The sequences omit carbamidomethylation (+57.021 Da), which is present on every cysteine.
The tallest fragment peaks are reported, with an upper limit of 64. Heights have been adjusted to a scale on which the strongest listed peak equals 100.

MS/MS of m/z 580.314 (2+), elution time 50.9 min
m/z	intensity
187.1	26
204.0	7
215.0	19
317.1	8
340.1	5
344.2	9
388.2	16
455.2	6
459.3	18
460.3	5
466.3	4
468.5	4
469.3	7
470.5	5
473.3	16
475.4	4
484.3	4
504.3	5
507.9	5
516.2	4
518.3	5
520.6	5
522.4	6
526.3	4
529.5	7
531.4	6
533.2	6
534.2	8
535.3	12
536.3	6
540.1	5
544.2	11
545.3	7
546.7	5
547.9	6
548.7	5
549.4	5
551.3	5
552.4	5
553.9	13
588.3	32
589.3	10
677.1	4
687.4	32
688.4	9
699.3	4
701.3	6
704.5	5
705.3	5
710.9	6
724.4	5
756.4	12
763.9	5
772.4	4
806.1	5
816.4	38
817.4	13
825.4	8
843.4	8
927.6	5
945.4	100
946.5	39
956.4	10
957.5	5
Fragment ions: 204.0 y2 +GK, 317.1 y3 +L, 388.2 y4 +A, 459.3 y5 +A, 588.3 y6 +E, 687.4 y7 +V, 816.4 y8 +E, 945.4 y9 +E, 215.0 b2 +TL, 701.3 b6, 772.4 b7 +A, 843.4 b8 +A, 956.4 b9 +L, 455.2 b4-H2O, 825.4 b8-H2O, 544.2 a5, 187.1 a2 or y2-NH3, 344.2 b3 or y7++, 473.3 b4 or y9++, 460.3 y5 isotope, 589.3 y6 isotope, 688.4 y7 isotope, 817.4 y8 isotope, 946.5 y9 isotope, 957.5 b9 isotope
Best hit: TLEEVEAALGK
Confidence: confident
Could also be: none
Monoisotopic mass: 1158.6132 Da; Intensity explained: 67%; Bonds covered: 8 of 10; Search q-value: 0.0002; Observed mass: 1158.613 Da

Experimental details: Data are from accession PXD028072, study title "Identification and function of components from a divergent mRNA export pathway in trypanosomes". The origin of the sample is Trypanosoma cruzi Dm28c. The study looks for protein interactors of the mRNA export factors TcSub2 and TceIF4AIII in Trypanosoma cruzi, to find new parts of the trypanosome mRNA maturation and export machinery. Each bait purification is paired with a wild-type control purification. Sample details: strain: Dm28c; genotype: wild type. The digestion used trypsin. The instrument used was LTQ Orbitrap XL ETD. MS2 resolution: low (0.5 m/z tolerance).